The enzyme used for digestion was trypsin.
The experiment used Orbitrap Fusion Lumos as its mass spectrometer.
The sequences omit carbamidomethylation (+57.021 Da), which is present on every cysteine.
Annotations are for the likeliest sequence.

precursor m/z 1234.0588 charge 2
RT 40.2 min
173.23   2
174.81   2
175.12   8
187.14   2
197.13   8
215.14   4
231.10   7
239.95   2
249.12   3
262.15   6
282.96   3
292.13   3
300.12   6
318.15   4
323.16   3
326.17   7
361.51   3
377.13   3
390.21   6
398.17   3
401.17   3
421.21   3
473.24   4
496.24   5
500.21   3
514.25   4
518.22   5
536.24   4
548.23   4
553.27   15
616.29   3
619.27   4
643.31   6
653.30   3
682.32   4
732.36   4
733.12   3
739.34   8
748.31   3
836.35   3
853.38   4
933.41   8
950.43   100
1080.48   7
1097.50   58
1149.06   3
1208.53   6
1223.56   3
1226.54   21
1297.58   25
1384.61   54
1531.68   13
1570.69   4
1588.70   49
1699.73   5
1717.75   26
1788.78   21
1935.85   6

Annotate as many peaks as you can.
ion	m/z
y1	175.12
y2	262.15
y3	390.21
y4	553.27
y5	682.32
y6	739.34
y7	853.38
y8	950.43
y9	1097.50
y10	1226.54
y11	1297.58
y12	1384.61
y13	1531.68
y14	1588.70
y15	1717.75
y16	1788.78
y17	1935.85
b2	215.14
y7-NH3	836.35
y8-NH3	933.41
y9-NH3	1080.48
y10-H2O	1208.53
y14-H2O	1570.69
y15-H2O	1699.73
b2-H2O	197.13
b3-H2O	326.17
b5-H2O	514.25
b7-H2O	732.36
b12-H2O	1223.56
a2	187.14
internal-TE	231.10
internal-TF	249.12
internal-YQ	292.13
internal-PNGE	398.17

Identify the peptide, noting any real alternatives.
LTESTFAEGFSAEFPNGEYQSR (prob. 0.99)

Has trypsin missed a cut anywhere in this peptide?
None were missed.

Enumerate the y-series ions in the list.
y1, y2, y3, y4, y5, y6, y7, y8, y9, y10, y11, y12, y13, y14, y15, y16 and y17.

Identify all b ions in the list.
b2.